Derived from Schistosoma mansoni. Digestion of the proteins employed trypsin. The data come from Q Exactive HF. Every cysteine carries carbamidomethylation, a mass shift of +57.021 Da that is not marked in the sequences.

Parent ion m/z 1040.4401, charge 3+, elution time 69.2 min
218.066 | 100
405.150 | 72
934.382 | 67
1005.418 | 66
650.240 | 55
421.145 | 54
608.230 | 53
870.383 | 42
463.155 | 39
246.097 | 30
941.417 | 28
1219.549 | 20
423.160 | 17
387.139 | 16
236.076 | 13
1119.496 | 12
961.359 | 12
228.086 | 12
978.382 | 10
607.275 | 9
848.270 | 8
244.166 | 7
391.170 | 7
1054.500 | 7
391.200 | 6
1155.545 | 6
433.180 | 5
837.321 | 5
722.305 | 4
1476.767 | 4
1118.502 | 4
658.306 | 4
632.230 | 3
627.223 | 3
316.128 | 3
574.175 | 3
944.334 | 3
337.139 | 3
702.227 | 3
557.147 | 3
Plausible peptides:
1) NNDDDQYIWESSAGGTFTIAPDDSEM[Oxidation]PK (90%)
Precursor mass error: -0.0 ppm | Intensity explained: 40% | Cleavages seen: 12 of 27 | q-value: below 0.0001 | Organism: Schistosoma mansoni | Order taken from the database: N1-D5, Y7-I8, W9-F17, S24-E25, P27-K28
Matched peaks:
| m/z | ion |
|---|---|
| 244.166 | y2 |
| 316.128 | a3 |
| 391.200 | y3 |
| 557.147 | b5-17 |
| 574.175 | b5 |
| 607.275 | y5 |
| 658.306 | y6-64 |
| 702.227 | b6 |
| 722.305 | y6 |
| 837.321 | y7 |
| 848.270 | b7-17 |
| 870.383 | y8-64 |
| 934.382 | y8 |
| 941.417 | y9-64 |
| 961.359 | b8-17 |
| 978.382 | b8 |
| 1005.418 | y9 |
| 1054.500 | y10-64 |
| 1118.502 | y10 |
| 1119.496 | y21-17^2+ |
| 1155.545 | y11-64 |
| 1219.549 | y11 |